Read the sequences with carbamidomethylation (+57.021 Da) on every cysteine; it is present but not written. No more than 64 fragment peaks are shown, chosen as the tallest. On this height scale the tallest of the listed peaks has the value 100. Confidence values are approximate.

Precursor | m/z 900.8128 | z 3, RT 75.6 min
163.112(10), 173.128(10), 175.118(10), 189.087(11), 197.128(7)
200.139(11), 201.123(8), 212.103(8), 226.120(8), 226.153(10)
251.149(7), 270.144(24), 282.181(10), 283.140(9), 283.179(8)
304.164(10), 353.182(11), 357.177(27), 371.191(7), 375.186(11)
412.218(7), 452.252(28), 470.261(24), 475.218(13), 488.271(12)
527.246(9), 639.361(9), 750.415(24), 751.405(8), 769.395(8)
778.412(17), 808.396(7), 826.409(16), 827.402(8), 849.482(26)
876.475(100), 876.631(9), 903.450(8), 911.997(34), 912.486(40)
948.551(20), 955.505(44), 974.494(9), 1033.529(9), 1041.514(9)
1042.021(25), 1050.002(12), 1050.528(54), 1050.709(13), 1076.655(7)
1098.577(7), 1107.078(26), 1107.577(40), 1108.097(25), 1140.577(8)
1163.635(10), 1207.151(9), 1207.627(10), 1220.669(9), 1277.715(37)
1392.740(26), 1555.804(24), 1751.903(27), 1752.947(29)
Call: STVSLIW(kyn)SAPVYDGGSKVVGYIIER 90%
Calculated mass: 2699.4170 Da
Bond coverage: 17 of 24
Taxon: Mus musculus
Order not shown by the fragments: S1-T2, P10-V11, G14-S16, G20-I23
Peak identities: internal-TV-CO at 173.128, y1 at 175.118, b2 at 189.087, internal-PV at 197.128, internal-TV at 201.123, b3-H2O at 270.144, y2 at 304.164, b4-H2O at 357.177, b4 at 375.186, b5-H2O at 470.261, internal-PVYD at 475.218, b5 at 488.271, y12^2 at 639.361, y6 at 750.415, y14-H2O^2 at 769.395, y14^2 at 778.412, y7 at 849.482, y16^2 at 876.475, y17^2 at 911.997, y8 at 948.551, y18^2 at 955.505, y19-NH3^2 at 1042.021, y19^2 at 1050.528, y9 at 1076.655, y20-NH3^2 at 1098.577, y20^2 at 1107.078, y20^2 M+1 at 1107.577, y21^2 at 1163.635, y22^2 at 1207.151, y12 at 1277.715, y13 at 1392.740, y14 at 1555.804, y16 at 1751.903

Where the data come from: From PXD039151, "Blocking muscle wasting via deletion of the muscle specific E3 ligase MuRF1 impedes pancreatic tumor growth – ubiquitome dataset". Organism(s): Mus musculus. Tibialis anterior muscles pooled per group (3-6 mice), proteins extracted and trypsin digested, diGly (K-ε-GG) peptides enriched with the PTMScan Ubiquitin Remnant Motif kit, LC-MS/MS on Orbitrap Fusion Lumos. Sample details: material: tibialis anterior muscle (pooled); extract: diGly (K-ε-GG) ubiquitin remnant peptide enrichment. The peptides result from digestion with trypsin. Fragmentation was carried out by HCD, with Orbitrap Fusion Lumos as the instrument.